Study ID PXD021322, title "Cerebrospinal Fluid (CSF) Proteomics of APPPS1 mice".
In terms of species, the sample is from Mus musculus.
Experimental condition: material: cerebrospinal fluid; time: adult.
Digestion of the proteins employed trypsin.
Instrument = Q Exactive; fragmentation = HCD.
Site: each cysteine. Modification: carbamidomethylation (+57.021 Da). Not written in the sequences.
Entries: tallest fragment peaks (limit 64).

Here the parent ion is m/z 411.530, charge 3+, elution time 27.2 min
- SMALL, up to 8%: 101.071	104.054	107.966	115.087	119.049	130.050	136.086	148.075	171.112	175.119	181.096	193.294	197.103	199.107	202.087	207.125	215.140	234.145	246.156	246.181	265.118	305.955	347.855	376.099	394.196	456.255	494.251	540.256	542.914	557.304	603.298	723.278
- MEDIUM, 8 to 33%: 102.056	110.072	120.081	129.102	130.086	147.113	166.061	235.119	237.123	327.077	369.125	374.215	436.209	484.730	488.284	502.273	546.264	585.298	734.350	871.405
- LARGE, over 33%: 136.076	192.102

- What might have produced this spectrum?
    YTPHMDNQVK - confident

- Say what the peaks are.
  136.08: imm. Y | 129.10: y1-H2O | 237.12: a2 | 436.21: y7²⁺ | 147.11: y1 | 734.35: y6 | 110.07: imm. H | 484.73: y8²⁺ | 235.12: internal PH | 585.30: y5-H2O | 130.09: y1-NH3 | 488.28: y4 | 871.41: y7 | 101.07: imm. Q | 207.13: internal PH-CO | 171.11: internal TP-CO | 199.11: internal TP | 181.10: internal TP-H2O | 104.05: imm. M | 265.12: b2 | 246.18: y2

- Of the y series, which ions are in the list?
  y1, y2, y4, y6, y7 and y8.

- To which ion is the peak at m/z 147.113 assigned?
  The peak at m/z 147.113 belongs to y1, i.e. the last residue (K), charge 1+.

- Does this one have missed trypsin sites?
  Missed cleavages: none.